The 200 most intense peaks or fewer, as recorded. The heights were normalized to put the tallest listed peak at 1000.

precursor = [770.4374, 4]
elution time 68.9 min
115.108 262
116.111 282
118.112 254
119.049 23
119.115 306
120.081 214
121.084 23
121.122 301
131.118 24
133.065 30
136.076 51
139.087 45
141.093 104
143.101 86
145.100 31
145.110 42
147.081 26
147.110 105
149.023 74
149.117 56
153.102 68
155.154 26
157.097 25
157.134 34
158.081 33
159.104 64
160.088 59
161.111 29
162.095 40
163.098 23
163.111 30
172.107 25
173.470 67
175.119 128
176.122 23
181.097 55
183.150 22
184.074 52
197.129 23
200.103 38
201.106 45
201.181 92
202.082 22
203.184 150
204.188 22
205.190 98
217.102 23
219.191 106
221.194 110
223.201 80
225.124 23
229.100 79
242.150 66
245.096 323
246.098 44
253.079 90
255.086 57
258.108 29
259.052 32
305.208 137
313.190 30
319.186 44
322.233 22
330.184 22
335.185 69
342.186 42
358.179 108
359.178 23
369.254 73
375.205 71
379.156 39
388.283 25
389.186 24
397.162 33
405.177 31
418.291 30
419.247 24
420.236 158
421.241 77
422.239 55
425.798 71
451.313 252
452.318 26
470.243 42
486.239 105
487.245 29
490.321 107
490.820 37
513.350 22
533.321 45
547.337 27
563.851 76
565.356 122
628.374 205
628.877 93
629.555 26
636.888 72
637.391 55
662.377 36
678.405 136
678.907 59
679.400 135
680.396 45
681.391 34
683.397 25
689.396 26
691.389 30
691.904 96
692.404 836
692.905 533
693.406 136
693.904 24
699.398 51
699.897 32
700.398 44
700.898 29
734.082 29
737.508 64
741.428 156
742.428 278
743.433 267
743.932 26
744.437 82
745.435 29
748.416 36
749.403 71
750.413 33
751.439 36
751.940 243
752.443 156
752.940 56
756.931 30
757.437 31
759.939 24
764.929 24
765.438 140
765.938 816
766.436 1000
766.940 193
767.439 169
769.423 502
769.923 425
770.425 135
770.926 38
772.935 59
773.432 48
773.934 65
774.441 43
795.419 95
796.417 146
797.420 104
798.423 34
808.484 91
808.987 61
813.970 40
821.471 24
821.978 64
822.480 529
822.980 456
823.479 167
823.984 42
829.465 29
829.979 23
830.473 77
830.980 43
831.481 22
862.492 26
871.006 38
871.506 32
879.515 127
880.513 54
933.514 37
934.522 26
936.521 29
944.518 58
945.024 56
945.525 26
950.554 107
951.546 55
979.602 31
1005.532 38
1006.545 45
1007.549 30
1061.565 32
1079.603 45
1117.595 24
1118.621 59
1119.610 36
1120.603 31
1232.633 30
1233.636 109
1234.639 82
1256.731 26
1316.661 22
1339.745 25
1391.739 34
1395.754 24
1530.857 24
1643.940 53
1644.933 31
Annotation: {"766.436": "y(4)", "692.404": "b(6)²⁺", "765.938": "b(7)²⁺", "692.905": "b(6)²⁺ M+1", "822.480": "b(8)²⁺", "822.980": "b(8)²⁺ M+1", "245.096": "int PM[+15.9949]", "119.115": "tag reporter", "121.122": "tag reporter", "116.111": "tag reporter", "115.108": "tag reporter", "118.112": "tag reporter", "451.313": "y(1)", "628.374": "b(5)²⁺", "767.439": "y(4) M+1", "823.479": "b(8)²⁺ M+2", "305.208": "tag ion", "693.406": "b(6)²⁺ M+2", "679.400": "y(3)", "879.515": "y(5)", "565.356": "y(2)", "358.179": "int LPM[+15.9949]", "490.321": "b(3)²⁺", "950.554": "y(6)", "628.877": "b(5)²⁺ M+1", "563.851": "b(4)²⁺", "369.254": "b(1)²⁺", "425.798": "b(2)²⁺", "749.403": "y(4)-NH3", "375.205": "y(4)-NH3²⁺", "242.150": "int LQ", "737.508": "b(1)", "944.518": "b(10)²⁺", "945.024": "b(10)²⁺ M+1", "880.513": "y(5) M+1", "1643.940": "b(8)", "246.098": "int PM[+15.9949] M+1", "823.984": "b(8)²⁺ M+3", "813.970": "b(8)-NH3²⁺", "200.103": "int QA", "871.006": "b(9)²⁺", "490.820": "b(3)²⁺ M+1", "933.514": "y(6)-NH3", "748.416": "y(4)-H2O", "662.377": "y(3)-NH3", "871.506": "b(9)²⁺ M+1", "1644.933": "b(8) M+1", "405.177": "int FEQ", "757.437": "b(7)-H2O²⁺ M+1", "756.931": "b(7)-H2O²⁺", "258.108": "int EQ", "452.318": "y(1) M+1", "934.522": "y(6)-NH3 M+1", "945.525": "b(10)²⁺ M+2", "862.492": "y(5)-NH3", "172.107": "int QA-CO", "683.397": "b(6)-H2O²⁺", "693.904": "b(6)²⁺ M+3", "1530.857": "b(7)", "202.082": "int SN"}
Candidate: [+304.2054]-K[+304.2054]IEFEQFLPM[+15.9949]LQAISNNK[+304.2054]
Estimated confidence: 0.99
PTMs: an iTRAQ 8-plex tag on the N-terminus, an iTRAQ 8-plex tag on K1, oxidation on M10 and an iTRAQ 8-plex tag on K18
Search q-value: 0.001
Neutral mass: 3077.720 Da

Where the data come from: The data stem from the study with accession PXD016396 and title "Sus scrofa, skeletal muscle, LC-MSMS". This one is from Sus scrofa domesticus. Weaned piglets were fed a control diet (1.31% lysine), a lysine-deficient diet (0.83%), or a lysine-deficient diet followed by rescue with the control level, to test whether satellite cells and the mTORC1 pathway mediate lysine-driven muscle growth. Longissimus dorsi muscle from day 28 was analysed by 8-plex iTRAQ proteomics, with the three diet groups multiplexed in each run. Recorded for this sample: run type: fraction series; strain: Duroc x Landrace x Large White crossbred; material: longissimus dorsi skeletal muscle; multiplexed diets: control (1.31% lysine), lysine deficiency (0.83% lysine), lysine rescue, pooled reference; fraction: 12. Proteins were proteolysed with trypsin. Spectra were acquired by HCD fragmentation; the instrument was Orbitrap Fusion.